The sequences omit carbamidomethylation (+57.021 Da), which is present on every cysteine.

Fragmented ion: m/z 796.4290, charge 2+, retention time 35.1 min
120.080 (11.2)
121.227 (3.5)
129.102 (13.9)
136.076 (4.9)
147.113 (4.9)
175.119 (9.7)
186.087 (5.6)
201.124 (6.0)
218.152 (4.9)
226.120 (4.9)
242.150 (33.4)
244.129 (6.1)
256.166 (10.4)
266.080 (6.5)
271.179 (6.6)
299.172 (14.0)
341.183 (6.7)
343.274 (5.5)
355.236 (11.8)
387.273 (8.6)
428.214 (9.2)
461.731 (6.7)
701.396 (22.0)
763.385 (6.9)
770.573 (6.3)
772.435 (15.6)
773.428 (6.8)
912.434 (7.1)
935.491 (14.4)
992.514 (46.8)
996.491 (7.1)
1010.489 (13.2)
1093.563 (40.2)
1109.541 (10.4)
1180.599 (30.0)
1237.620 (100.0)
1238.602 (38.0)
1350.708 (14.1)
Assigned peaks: {"y1 +R": 175.12, "y3 +LV": 387.27, "y6 +GQE": 701.40, "y7 +A": 772.44, "y8 +Y": 935.49, "y9 +G": 992.51, "y10 +T": 1093.56, "y11 +S": 1180.60, "y12 +G": 1237.62, "y13 +I": 1350.71, "b3 +AGI": 242.15, "b4 +I": 355.24, "GQ internal": 186.09, "GQEL internal": 428.21, "imm. Y": 136.08}
Potential peptides:
* AGIIGSTGYAGQELVR (confidence 99%)
Formula: C69H114N20O23 | Calculated mass: 1590.8366 Da | Precursor mass error: +4.3 ppm | Source protein: N-acetyl-gamma-glutamyl-phosphate reductase (argC, B0MCF8) | Precursor neutral mass: 1590.843 Da | Order taken from the database: A1-I3, G11-E13, L14-V15

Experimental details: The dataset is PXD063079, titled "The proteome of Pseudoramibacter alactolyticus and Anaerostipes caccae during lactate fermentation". The study covers Anaerostipes caccae and Pseudoramibacter alactolyticus. Proteomics of the chain-elongating bacteria Pseudoramibacter alactolyticus and Anaerostipes caccae grown on lactate with added acetate. For P. alactolyticus, the effect of leaving out acetate on the soluble proteome was also tested by comparing cultures grown on lactate with and without acetate. The sample: material: cells; time: mid-exponential phase. Digestion enzyme: trypsin. Measured on Q Exactive (HCD).